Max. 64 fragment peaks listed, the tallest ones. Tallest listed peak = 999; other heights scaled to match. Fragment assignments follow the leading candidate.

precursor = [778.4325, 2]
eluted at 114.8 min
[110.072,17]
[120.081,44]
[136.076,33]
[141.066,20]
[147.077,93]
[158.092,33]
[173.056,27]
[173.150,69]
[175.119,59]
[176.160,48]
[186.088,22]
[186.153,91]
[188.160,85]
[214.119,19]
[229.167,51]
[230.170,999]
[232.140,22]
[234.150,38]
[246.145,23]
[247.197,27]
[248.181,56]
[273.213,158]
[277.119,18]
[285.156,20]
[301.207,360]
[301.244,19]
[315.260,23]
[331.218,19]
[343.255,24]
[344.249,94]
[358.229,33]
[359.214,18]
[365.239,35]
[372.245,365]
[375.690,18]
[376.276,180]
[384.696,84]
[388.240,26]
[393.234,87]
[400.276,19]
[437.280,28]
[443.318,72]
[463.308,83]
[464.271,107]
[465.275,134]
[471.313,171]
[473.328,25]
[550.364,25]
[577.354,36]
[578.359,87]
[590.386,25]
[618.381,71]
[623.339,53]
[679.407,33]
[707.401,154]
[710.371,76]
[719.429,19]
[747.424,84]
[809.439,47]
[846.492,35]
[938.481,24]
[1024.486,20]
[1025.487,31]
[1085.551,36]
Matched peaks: 230.170 = intact tag | 372.245 = b(2) | 301.207 = b(1) | 376.276 = y(1) | 471.313 = b(3) | 273.213 = a(1) | 344.249 = a(2) | 747.424 = b(5) | 463.308 = y(2) | 710.371 = y(4) | 443.318 = a(3) | 618.381 = b(4) | 623.339 = y(3) | 809.439 = y(5) | 120.081 = imm F | 1085.551 = y(7) | 846.492 = b(6) | 590.386 = a(4) | 938.481 = y(6) | 719.429 = a(5)
Peptide: [+229.1629]-AAVFEVSC[+57.0215]SK[+229.1629] [0.99]
Modifications: a TMT 6/10/11-plex tag on the N-terminus, carbamidomethylation on C8 and a TMT 6/10/11-plex tag on K10 | Formula: C63[13C]8H116N14[15N]2O20S | Precursor error: +1.5 ppm | Intensity explained: 60% | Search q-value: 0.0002 | Precursor neutral mass: 1554.850 Da

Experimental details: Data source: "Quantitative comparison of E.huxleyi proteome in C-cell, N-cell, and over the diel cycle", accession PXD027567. The biological source of the sample is Emiliania huxleyi. Protein cleavage by trypsin. How were the spectra acquired? On Q Exactive HF, using HCD.